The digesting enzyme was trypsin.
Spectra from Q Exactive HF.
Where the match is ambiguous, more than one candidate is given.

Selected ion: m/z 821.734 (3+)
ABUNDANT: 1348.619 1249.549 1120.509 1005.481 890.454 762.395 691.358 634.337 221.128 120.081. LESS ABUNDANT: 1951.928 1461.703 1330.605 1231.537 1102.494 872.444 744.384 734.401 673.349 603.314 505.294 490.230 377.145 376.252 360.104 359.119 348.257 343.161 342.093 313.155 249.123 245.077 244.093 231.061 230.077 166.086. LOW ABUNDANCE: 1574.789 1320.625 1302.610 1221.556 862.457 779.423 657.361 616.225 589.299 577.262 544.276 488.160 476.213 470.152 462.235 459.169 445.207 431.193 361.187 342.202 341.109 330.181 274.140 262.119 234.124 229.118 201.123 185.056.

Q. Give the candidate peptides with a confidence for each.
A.
1. (tmtpro)-AEEGAQDDEVLLDNFVTFF	firm, 99%

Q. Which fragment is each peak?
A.
m/z 166.086: y1
m/z 313.155: y2
m/z 376.252: b1
m/z 505.294: b2
m/z 634.337: b3
m/z 691.358: b4
m/z 762.395: b5
m/z 890.454: b6
m/z 1005.481: b7
m/z 1120.509: b8
m/z 1249.549: b9
m/z 1348.619: b10
m/z 1461.703: b11
m/z 1574.789: b12
m/z 673.349: b4-H2O
m/z 744.384: b5-H2O
m/z 872.444: b6-H2O
m/z 1102.494: b8-H2O
m/z 1231.537: b9-H2O
m/z 1330.605: b10-H2O
m/z 348.257: a1
m/z 734.401: a5
m/z 862.457: a6
m/z 1221.556: a9
m/z 1320.625: a10
m/z 201.123: VT internal
m/z 221.128: TF-CO internal
m/z 229.118: EV internal
m/z 230.077: DN internal
m/z 231.061: DD internal
m/z 234.124: NF-CO internal
m/z 244.093: QD internal
m/z 245.077: DE internal
m/z 249.123: TF internal
m/z 262.119: NF internal
m/z 342.093: DDE-H2O internal
m/z 342.202: EVL internal
m/z 343.161: LDN internal
m/z 359.119: QDD internal
m/z 360.104: DDE internal
m/z 361.187: NFV internal
m/z 377.145: DNF internal
m/z 459.169: DDEV internal
m/z 462.235: NFVT internal
m/z 476.213: DNFV internal
m/z 488.160: QDDE internal
m/z 490.230: LDNF internal
m/z 120.081: immonium F

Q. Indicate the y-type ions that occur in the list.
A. y1 and y2.